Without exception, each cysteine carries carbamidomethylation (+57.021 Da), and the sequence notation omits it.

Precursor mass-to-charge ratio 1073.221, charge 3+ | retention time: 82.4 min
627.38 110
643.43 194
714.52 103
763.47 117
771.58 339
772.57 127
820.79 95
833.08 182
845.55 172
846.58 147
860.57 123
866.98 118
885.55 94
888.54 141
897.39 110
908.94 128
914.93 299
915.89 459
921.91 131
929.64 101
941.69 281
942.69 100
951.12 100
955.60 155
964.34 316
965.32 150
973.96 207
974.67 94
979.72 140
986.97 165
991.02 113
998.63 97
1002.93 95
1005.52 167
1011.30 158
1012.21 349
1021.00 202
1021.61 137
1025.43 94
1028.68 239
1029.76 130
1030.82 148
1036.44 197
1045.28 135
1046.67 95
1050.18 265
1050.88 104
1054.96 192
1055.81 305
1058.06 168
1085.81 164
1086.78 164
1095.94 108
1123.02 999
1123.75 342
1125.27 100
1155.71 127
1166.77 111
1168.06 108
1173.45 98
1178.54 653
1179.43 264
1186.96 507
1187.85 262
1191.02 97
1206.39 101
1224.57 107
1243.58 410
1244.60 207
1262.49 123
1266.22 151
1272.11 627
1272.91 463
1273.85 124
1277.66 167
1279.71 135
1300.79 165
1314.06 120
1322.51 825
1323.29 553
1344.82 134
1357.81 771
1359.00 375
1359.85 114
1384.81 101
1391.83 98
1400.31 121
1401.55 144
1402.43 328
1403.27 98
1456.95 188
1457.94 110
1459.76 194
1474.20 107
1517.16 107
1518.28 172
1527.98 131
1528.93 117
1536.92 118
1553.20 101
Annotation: y5 (643.43) | y6 (714.52) | y7 (771.58) | y7 isotope (772.57) | y18^2+ (833.08) | y9 (941.69) | y9 isotope (942.69) | y20^2+ (964.34) | y30^3+ (1012.21) | y10 (1028.68) | y10 isotope (1029.76) | y11 (1085.81) | y23^2+ (1123.02) | b11 (1178.54) | b11 isotope (1179.43) | y24^2+ or y12 (1186.96) | y13 or y25^2+ (1243.58) | y26^2+ (1272.11) | y14 (1300.79) | y27^2+ (1322.51) | b28^2+ (1344.82) | y15 (1357.81) | y15 isotope (1359.00) | b29^2+ (1401.55) | y28^2+ (1402.43) | y16 (1456.95) | y29^2+ (1459.76) | y17 (1527.98) | y17 isotope (1528.93)
Best candidate: LADN[Deamidated]CTGLQGFLVYHAVGGGTGSGLGALLLER (25%); LADNCTGLQ[Deamidated]GFLVYHAVGGGTGSGLGALLLER (20%)
The peaks do not settle the modification site.
Precursor neutral mass: 3216.641 Da

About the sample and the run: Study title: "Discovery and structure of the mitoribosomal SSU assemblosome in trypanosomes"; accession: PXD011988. Species sampled: Trypanosoma brucei brucei TREU927. Sample conditions: strain: TREU927; material: affinity-purified mitoribosomal small subunit assembly intermediate. Cleaved with trypsin. Spectrometer: LTQ Orbitrap Elite. The fragment scans are low resolution (about ±0.5 m/z).